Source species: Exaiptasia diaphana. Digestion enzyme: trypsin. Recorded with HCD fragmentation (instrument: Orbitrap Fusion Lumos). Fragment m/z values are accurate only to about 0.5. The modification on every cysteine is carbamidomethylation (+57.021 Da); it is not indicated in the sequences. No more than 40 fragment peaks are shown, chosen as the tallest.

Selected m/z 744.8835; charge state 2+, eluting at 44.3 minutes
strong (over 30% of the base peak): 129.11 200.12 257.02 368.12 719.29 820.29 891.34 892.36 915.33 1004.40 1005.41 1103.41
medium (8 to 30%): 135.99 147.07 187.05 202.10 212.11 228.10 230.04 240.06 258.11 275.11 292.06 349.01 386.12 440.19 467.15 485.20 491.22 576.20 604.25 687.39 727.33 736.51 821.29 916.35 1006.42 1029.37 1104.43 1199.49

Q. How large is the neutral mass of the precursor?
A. First m/z − 1.00728, then × 2: 1487.752 Da.

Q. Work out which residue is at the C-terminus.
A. Lysine [K].

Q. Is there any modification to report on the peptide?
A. None.

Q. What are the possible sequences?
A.
1. EGAQVIATDINTEK | firm

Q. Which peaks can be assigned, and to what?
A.
y1 +K	147.07
y4 +NTE	491.22
y5 +I	604.25
y6 +D	719.29
y7 +T	820.29
y8 +A	891.34
y9 +I	1004.40
y10 +V	1103.41
b2 +EG	187.05
b4 +AQ	386.12
b5 +V	485.20
y1-H2O	129.11
b3-H2O	240.06
b4-H2O	368.12
b5-H2O	467.15
a3	230.04
y7 13C	821.29
y8 13C	892.36
y9 13C	1005.41
y10 13C	1104.43

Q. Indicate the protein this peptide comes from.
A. Dehydrogenase/reductase SDR family member 6 (A0A913XAZ5), residues 33 to 46.

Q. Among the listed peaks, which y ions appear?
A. y1, y4, y5, y6, y7, y8, y9 and y10.